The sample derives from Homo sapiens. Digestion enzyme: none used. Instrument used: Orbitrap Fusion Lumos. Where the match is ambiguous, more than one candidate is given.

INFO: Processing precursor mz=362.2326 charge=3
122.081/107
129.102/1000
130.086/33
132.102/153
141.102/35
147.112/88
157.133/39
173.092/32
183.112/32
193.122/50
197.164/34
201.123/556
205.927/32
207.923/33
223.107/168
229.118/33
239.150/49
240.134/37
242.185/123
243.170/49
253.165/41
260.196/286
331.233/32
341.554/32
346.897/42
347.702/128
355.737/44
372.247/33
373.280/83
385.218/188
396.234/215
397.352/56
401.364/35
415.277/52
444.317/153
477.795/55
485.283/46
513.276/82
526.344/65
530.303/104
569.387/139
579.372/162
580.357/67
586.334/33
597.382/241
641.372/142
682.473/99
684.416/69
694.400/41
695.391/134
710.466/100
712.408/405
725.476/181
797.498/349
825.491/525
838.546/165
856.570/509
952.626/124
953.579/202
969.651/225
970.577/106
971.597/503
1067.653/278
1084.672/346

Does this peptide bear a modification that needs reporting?
Negative.

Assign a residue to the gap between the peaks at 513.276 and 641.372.
They sit 128.096 apart, and that matches lysine (K) (residue mass 128.095).

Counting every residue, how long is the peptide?
9 residues long.

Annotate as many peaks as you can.
132.10 is y1 +L, 260.20 is y2 +K, 373.28 is y3 +L, 444.32 is y4 +A, 856.57 is y7 +RQK, 969.65 is y8 +I, 229.12 is b2 +DI, 385.22 is b3 +R, 513.28 is b4 +Q, 641.37 is b5 +K, 712.41 is b6 +A, 825.49 is b7 +L, 953.58 is b8 +K, 242.19 is y2-H2O, 243.17 is y2-NH3, 952.63 is y8-NH3, 694.40 is b6-H2O, 347.70 is b6-H2O^2, 201.12 is a2, 485.28 is a4, 684.42 is a6, 797.50 is a7, 526.34 is internal-IRQK

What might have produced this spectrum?
DIRQKALKL, probability 99%

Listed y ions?
y1, y2, y3, y4, y7 and y8.

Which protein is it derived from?
DNA polymerase alpha catalytic subunit (POLA1, P09884), residues 943 to 951.